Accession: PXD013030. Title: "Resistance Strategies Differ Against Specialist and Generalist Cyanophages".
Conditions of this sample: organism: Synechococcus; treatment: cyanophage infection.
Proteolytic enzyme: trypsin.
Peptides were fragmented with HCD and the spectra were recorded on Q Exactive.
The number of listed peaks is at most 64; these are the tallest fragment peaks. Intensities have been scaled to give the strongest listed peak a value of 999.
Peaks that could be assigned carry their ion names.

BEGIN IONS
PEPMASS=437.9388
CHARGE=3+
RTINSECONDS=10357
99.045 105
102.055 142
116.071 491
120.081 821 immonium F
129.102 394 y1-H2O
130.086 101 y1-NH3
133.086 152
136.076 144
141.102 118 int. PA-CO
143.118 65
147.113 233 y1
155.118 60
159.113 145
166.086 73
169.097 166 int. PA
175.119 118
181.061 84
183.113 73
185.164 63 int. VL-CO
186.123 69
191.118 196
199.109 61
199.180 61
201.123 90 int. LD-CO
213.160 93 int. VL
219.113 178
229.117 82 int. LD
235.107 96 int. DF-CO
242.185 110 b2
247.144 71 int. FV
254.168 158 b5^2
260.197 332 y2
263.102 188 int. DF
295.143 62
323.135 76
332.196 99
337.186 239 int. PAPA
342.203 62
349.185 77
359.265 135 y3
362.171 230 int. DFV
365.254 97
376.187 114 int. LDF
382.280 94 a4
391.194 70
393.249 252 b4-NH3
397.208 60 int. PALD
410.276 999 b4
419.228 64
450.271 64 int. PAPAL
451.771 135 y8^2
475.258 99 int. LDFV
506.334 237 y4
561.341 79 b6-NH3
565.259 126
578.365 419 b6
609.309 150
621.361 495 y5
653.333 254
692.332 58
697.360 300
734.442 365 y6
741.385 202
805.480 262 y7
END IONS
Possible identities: {"KLPAPALDFVLK": "99%"}
PTMs: none
Formula: C64H106N14O15
Calculated monoisotopic mass: 1310.7962 Da
Explained intensity: 65%
Cleavages seen: 9 of 11
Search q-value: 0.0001
Residues whose order the peaks leave open: K1-L2, P3-A4